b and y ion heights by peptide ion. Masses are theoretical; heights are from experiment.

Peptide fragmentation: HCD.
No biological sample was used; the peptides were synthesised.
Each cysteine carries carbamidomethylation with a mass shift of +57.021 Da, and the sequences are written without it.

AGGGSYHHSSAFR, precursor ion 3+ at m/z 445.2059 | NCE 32
(129.066, 320) b2
(175.119, 210) y1
(186.087, 50) b3
(322.187, 40) y2
(352.677, 130) y6^2
(393.224, 60) y3
(421.207, 300) y7^2
(480.257, 170) y4
(502.738, 110) y8^2
(546.255, 150) y9^2
(567.289, 400) y5
(574.765, 220) y10^2
(603.276, 509) y11^2
(631.787, 999) y12^2
(704.347, 619) y6
(841.406, 210) y7

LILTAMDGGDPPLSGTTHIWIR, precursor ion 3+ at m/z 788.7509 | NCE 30
(175.119, 40) y1
(227.175, 200) b2
(288.203, 20) y2
(340.259, 30) b3
(441.307, 30) b4
(474.282, 60) y3
(535.791, 10) y9^2
(587.366, 20) y4
(640.859, 90) y11^2
(689.385, 999) y12^2
(724.425, 30) y5
(746.899, 10) y13^2
(803.920, 50) y15^2
(825.473, 20) y6
(861.434, 60) y16^2
(926.521, 20) y7
(926.954, 50) y17^2
(962.473, 30) y18^2
(983.542, 70) y8
(1012.997, 30) y19^2
(1069.539, 30) y20^2
(1070.574, 110) y9
(1183.658, 20) y10
(1280.711, 70) y11
(1377.764, 120) y12

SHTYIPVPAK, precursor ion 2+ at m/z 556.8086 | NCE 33
(147.113, 310) y1
(218.150, 150) y2
(225.098, 739) b2
(315.203, 999) y3
(326.146, 210) b3
(350.177, 30) b6^2
(414.271, 20) y4
(489.209, 170) b4
(511.324, 310) y5
(602.293, 290) b5
(624.408, 60) y6
(699.346, 40) b6
(787.471, 80) y7
(798.414, 100) b7
(888.519, 200) y8

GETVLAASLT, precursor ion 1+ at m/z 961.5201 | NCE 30
(288.119, 917) b3
(387.187, 999) b4
(500.271, 739) b5
(571.309, 753) b6
(642.346, 465) b7
(729.378, 370) b8

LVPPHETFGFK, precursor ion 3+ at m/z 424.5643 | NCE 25
(147.113, 90) y1
(213.160, 190) b2
(294.181, 20) y2
(351.203, 20) y3
(433.214, 250) y7^2
(481.740, 320) y8^2
(498.271, 20) y4
(530.267, 999) y9^2
(579.801, 20) y10^2
(599.319, 20) y5
(728.361, 50) y6
(865.420, 40) y7
(962.473, 40) y8

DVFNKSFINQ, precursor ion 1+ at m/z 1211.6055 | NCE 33
(147.076, 50) y1
(215.103, 639) b2
(261.119, 220) y2
(362.171, 589) b3
(374.203, 50) y3
(476.214, 410) b4
(521.272, 40) y4
(604.309, 390) b5
(691.341, 999) b6
(736.399, 310) y6
(838.409, 440) b7
(850.442, 140) y7
(951.493, 290) b8
(997.510, 70) y8
(1065.536, 90) b9
(1096.579, 20) y9

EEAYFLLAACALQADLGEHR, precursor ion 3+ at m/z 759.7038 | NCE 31
(175.119, 230) y1
(259.092, 509) b2
(312.178, 370) y2
(330.130, 380) b3
(441.220, 60) y3
(493.193, 30) b4
(498.242, 350) y4
(519.770, 40) y9^2
(555.289, 60) y10^2
(611.326, 559) y5
(635.304, 310) y11^2
(670.822, 390) y12^2
(706.341, 619) y13^2
(726.353, 370) y6
(762.883, 699) y14^2
(797.390, 789) y7
(819.425, 460) y15^2
(892.959, 390) y16^2
(925.449, 999) y8
(974.491, 140) y17^2
(1038.533, 659) y9
(1109.570, 480) y10
(1269.600, 529) y11
(1340.638, 490) y12
(1411.675, 370) y13
(1524.759, 60) y14

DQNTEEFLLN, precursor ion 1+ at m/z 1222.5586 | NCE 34
(133.061, 170) y1
(244.093, 999) b2
(246.145, 60) y2
(358.136, 430) b3
(459.183, 559) b4
(588.226, 280) b5
(717.269, 400) b6
(864.337, 300) b7
(977.421, 110) b8

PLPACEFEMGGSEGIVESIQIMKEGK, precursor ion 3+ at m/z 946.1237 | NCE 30
(147.113, 40) y1
(204.134, 70) y2
(211.144, 150) b2
(308.197, 20) b3
(333.177, 50) y3
(379.234, 20) b4
(461.272, 80) y4
(517.289, 50) y9^2
(539.265, 20) b5
(581.810, 50) y10^2
(592.312, 110) y5
(631.345, 80) y11^2
(668.307, 50) b6
(687.887, 10) y12^2
(705.396, 80) y6
(716.397, 20) y13^2
(815.376, 10) b7
(824.435, 30) y15^2
(833.455, 110) y7
(881.456, 100) y17^2
(944.418, 70) b8
(946.539, 999) y8
(1011.498, 70) y19^2
(1033.571, 160) y9
(1075.459, 50) b9
(1085.032, 70) y20^2
(1149.553, 60) y21^2
(1162.614, 170) y10
(1229.569, 90) y22^2
(1261.682, 170) y11
(1265.087, 30) y23^2
(1313.614, 180) y24^2
(1431.788, 50) y13
(1462.598, 50) b14

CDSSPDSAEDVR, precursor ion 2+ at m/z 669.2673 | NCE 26
(175.119, 30) y1
(274.187, 190) y2
(276.065, 330) b2
(363.097, 200) b3
(389.214, 40) y3
(444.707, 100) y8^2
(450.129, 140) b4
(488.223, 20) y9^2
(518.257, 50) y4
(589.294, 50) y5
(662.209, 20) b6
(676.326, 110) y6
(791.353, 60) y7
(820.278, 10) b8
(888.406, 999) y8
(975.438, 210) y9
(1062.470, 300) y10
(1064.347, 30) b10
(1177.497, 40) y11

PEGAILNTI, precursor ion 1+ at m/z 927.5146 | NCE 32
(227.103, 160) b2
(233.150, 30) y2
(284.124, 270) b3
(347.193, 20) y3
(355.161, 999) b4
(460.277, 10) y4
(468.245, 609) b5
(581.329, 240) b6
(695.372, 80) b7
(796.420, 50) b8

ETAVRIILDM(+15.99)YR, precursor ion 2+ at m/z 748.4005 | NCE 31
(175.119, 200) y1
(231.098, 20) b2
(302.135, 50) b3
(338.182, 50) y2
(401.203, 20) b4
(485.218, 440) y3
(557.304, 100) b5
(600.245, 50) y4
(670.388, 20) b6
(683.879, 240) y11^2
(713.329, 70) y5
(783.472, 80) b7
(826.413, 90) y6
(896.556, 110) b8
(939.497, 90) y7
(1011.583, 999) b9
(1158.619, 50) b10
(1321.682, 20) b11

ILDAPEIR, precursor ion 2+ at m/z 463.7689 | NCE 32
(175.119, 80) y1
(227.175, 140) b2
(257.653, 20) y4^2
(288.203, 250) y2
(342.202, 100) b3
(417.246, 10) y3
(514.298, 280) y4
(585.336, 659) y5
(700.362, 999) y6
(813.446, 240) y7

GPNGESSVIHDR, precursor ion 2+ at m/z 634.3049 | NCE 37
(155.081, 240) b2
(175.119, 549) y1
(269.124, 160) b3
(290.146, 170) y2
(326.146, 70) b4
(427.205, 450) y3
(540.289, 370) y4
(605.794, 60) y11^2
(639.357, 180) y5
(726.389, 360) y6
(813.421, 999) y7
(942.464, 190) y8
(999.485, 639) y9
(1113.528, 490) y10